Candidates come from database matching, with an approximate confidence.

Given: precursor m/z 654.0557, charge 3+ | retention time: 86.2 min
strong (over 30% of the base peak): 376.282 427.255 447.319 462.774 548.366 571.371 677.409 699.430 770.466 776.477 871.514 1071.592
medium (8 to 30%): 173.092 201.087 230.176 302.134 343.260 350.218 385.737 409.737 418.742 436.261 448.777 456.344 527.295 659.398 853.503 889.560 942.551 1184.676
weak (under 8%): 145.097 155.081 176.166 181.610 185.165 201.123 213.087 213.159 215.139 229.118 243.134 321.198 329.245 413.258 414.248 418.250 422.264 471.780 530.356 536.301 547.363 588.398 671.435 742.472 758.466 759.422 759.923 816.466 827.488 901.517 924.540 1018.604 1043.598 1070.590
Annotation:
mz,ion
376.28,y1 +K(+229.16)
447.32,y2 +A
548.37,y3 +T
677.41,y4 +E
776.48,y5 +V
889.56,y6 +I
1018.60,y7 +E
343.26,b1 +(+229.16)-L
456.34,b2 +I
571.37,b3 +D
699.43,b4 +Q
770.47,b5 +A
871.51,b6 +T
942.55,b7 +A
1071.59,b8 +E
1184.68,b9 +I
530.36,y3-H2O
659.40,y4-H2O
758.47,y5-H2O
853.50,b6-H2O
924.54,b7-H2O
671.44,a4
742.47,a5
1043.60,a8
145.10,int AT-CO
155.08,int AT-H2O
173.09,int AT
185.17,int IV-CO
201.09,int AE
201.12,int ID-CO
213.16,int IV
215.14,int EI-CO
229.12,int ID
243.13,int EI
302.13,int TAE
Proposed peptide: (+229.16)-LIDQATAEIVETAK(+229.16)
Certainty: 99%
Monoisotopic mass: 1959.1294 Da; Precursor mass error: +8.1 ppm; Backbone bonds with an ion: 13 of 13; Source protein: Small ribosomal subunit protein uS10 (rpsJ, P0A7R7)

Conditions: The sample originates from Escherichia coli. Recorded for this sample: strain: DH5-alpha; material: cell lysate digest; medium: LB broth. Protein cleavage by trypsin. MS instrument: Orbitrap Fusion | fragmentation: HCD.